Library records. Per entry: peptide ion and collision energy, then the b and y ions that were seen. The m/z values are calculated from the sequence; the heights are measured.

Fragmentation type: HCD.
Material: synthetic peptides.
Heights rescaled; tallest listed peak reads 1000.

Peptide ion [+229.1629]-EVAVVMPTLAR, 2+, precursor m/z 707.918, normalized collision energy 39
175.119;710 y1
246.156;100 y2
359.213;1000 b1
458.281;470 b2
460.288;30 y4
529.318;620 b3
557.341;200 y5
628.387;740 b4
688.381;160 y6
727.455;790 b5
787.449;180 y7
858.496;340 b6
886.518;120 y8
957.555;260 y9
1056.623;250 y10
1169.680;10 b9

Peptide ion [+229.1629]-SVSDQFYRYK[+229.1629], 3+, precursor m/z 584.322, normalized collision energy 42
317.202;300 b1
348.224;30 y3²⁺
376.276;490 y1
416.271;260 b2
429.755;50 y4²⁺
503.303;200 b3
539.339;540 y2
567.319;520 y6²⁺
606.814;70 b8²⁺
618.330;1000 b4
668.348;110 y8²⁺
695.440;30 y3
717.883;70 y9²⁺
746.388;440 b5
858.503;20 y4
893.457;130 b6
1056.520;40 b7
1133.630;20 y6
1248.657;20 y7
1335.689;40 y8

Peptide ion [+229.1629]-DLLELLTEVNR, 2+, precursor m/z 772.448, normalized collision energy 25
175.119;560 y1
345.197;1000 b1
388.230;990 y3
458.281;740 b2
571.365;740 b3
618.321;540 y5
700.408;930 b4
731.405;550 y6
813.492;820 b5
844.489;940 y7
926.576;810 b6
973.531;900 y8
1027.624;340 b7
1086.615;670 y9
1156.666;940 b8
1199.699;1000 y10
1255.735;330 b9
1369.778;310 b10

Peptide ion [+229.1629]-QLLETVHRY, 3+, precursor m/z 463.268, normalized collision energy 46
238.124;30 y3²⁺
338.182;100 y2
358.229;1000 b1
471.313;480 b2
475.241;130 y3
574.310;50 y4
584.397;110 b3
675.357;50 y5
713.440;50 b4
804.400;30 y6

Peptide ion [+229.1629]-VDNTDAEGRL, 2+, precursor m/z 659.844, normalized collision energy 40
132.102;50 y1
288.203;40 y2
329.239;340 b1
345.224;580 y3
444.266;620 b2
474.267;50 y4
545.304;810 y5
558.308;200 b3
594.296;90 b9²⁺
659.356;140 b4
660.331;650 y6
761.379;40 y7
774.383;1000 b5
845.420;280 b6
875.422;300 y8
974.463;200 b7
990.449;120 y9
1031.484;100 b8

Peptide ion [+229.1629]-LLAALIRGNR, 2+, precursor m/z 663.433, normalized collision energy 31
175.119;900 y1
343.254;1000 b1
346.183;500 y3
456.338;600 b2
490.845;100 b7²⁺
492.309;100 y9²⁺
502.284;100 y4
527.375;300 b3
576.377;700 b9²⁺
598.413;200 b4
615.369;200 y5
711.497;200 b5
728.453;100 y6
799.490;400 y7
824.581;200 b6
870.527;500 y8
980.682;300 b7
983.611;700 y9
1151.746;900 b9

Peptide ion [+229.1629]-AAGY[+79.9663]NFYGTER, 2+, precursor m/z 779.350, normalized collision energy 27
175.119;870 y1
301.207;1000 b1
304.162;180 y2
372.244;500 b2
405.209;140 y3
429.266;100 b3
462.231;590 y4
625.294;190 y5
672.296;90 b4
772.362;140 y6
786.339;200 b5
886.405;80 y7
933.407;350 b6
1096.470;520 b7
1153.492;150 b8
1186.456;260 y9
1257.494;420 y10
1383.582;280 b10

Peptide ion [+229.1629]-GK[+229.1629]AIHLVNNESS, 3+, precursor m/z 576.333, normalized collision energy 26
106.050;43 y1
193.082;170 y2
322.124;21 y3
414.789;64 b4²⁺
436.167;21 y4
483.318;489 b5²⁺
539.860;617 b6²⁺
550.210;85 y5
589.395;1000 b7²⁺
646.416;447 b8²⁺
649.279;21 y6
703.438;277 b9²⁺
767.959;532 b10²⁺
811.475;43 b11²⁺

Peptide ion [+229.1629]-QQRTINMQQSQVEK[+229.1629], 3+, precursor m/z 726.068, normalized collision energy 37
321.698;83 b3²⁺
358.229;208 b1
372.222;83 b4²⁺
376.276;792 y1
428.764;42 b5²⁺
485.785;333 b6²⁺
486.287;250 b2
505.318;1000 y2
551.305;208 b7²⁺
604.387;708 y3
615.335;625 b8²⁺
642.388;42 b3
679.364;542 b9²⁺
722.880;333 b10²⁺
732.445;333 y4
743.436;42 b4
786.909;458 b11²⁺
819.477;750 y5
836.444;208 b12²⁺
856.520;42 b5
900.965;167 b13²⁺
909.988;208 y13²⁺
947.536;250 y6
970.563;167 b6
1075.594;125 y7
1101.604;125 b7
1229.662;167 b8
1357.721;83 b9
1444.753;42 b10

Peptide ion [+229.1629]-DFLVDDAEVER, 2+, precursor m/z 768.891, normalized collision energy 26
175.119;460 y1
304.162;40 y2
345.197;430 b1
403.230;240 y3
492.266;190 b2
532.273;30 y4
603.310;1000 y5
605.350;300 b3
704.418;250 b4
718.337;650 y6
819.445;600 b5
833.364;170 y7
932.432;200 y8
934.472;910 b6
1005.509;120 b7
1045.516;170 y9
1134.552;410 b8
1192.584;330 y10
1233.620;130 b9
1362.663;240 b10